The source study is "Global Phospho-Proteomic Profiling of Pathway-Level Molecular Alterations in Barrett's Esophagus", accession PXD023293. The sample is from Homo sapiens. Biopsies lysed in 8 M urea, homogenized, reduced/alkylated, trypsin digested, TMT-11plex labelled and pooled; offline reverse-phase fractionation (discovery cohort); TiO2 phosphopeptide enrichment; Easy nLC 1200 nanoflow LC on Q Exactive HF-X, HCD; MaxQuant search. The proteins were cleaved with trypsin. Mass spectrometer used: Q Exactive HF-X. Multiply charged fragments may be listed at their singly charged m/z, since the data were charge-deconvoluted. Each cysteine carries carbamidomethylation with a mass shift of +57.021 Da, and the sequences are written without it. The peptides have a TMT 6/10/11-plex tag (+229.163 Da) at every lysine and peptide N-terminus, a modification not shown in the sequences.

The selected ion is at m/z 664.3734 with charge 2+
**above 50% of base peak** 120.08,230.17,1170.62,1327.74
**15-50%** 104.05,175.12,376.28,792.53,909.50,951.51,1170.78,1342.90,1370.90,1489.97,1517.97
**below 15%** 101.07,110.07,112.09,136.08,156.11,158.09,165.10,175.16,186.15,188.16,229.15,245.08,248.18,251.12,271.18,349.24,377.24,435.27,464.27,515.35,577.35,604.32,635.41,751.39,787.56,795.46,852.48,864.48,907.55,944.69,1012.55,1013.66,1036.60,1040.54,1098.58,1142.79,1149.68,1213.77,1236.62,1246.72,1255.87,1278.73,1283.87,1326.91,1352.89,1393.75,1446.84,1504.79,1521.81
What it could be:
- FSLFAGGMLR - 0.99
Molecular formula: C59[13C]4H99N14[15N]O14S; Intensity explained: 47%; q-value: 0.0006; Protein match: Transmembrane emp24 domain-containing protein 9 (TMED9, Q9BVK6); Protein positions: 129-138; Protein's organism: Homo sapiens; Neutral mass: 1326.732 Da; Order not shown by the fragments: none
Matched peaks: 230.17 = intact tag, 120.08 = immonium F, 1327.74 = p, 175.12 = y1, 909.50 = b7, 104.05 = immonium M, 951.51 = y9, 377.24 = b1, 577.35 = b3, 464.27 = b2, 271.18 = y2-NH3, 349.24 = a1, 795.46 = b5, 158.09 = y1-NH3, 1040.54 = b8, 604.32 = y6, 751.39 = y7, 852.48 = b6, 864.48 = y8, 1012.55 = a8, 112.09 = immonium R-NH3